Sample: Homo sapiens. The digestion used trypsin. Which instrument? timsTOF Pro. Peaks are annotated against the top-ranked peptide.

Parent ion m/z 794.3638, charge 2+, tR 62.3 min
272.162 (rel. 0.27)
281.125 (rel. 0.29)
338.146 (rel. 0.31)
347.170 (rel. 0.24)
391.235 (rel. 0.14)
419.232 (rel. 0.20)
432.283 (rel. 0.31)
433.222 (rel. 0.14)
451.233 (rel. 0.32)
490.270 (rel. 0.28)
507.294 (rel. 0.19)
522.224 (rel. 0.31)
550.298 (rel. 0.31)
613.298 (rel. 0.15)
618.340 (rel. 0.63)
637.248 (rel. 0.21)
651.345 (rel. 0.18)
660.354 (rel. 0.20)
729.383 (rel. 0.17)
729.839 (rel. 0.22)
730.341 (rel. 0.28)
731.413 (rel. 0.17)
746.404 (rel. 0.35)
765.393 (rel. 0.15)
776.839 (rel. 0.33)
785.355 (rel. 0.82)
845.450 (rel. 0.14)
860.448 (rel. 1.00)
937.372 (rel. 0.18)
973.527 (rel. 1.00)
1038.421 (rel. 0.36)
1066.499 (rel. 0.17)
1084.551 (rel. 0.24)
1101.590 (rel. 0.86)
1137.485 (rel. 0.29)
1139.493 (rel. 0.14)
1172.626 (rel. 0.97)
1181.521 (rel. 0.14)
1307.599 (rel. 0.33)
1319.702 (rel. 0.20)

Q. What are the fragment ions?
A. y4 (522.224) | b5 (550.298) | y5 (637.248) | b6 (651.345) | y12²⁺ (729.839) | y12²⁺ M+1 (730.341) | b7 (765.393) | precursor-H2O²⁺ (785.355) | y7 (937.372) | y8 (1038.421) | b9 (1066.499) | b10 (1181.521)

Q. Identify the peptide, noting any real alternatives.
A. EHGIITNWDDMEK
ID confidence: 0.99
Other candidates: none

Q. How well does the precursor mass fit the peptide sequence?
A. The m/z should be 794.3590 in theory, so the error is +6.0 ppm.

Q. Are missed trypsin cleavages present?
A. None present.

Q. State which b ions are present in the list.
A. b5, b6, b7, b9 and b10.

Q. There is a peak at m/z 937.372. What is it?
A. That peak, m/z 937.372, is y7: the last 7 residues (NWDDMEK), charge 1+.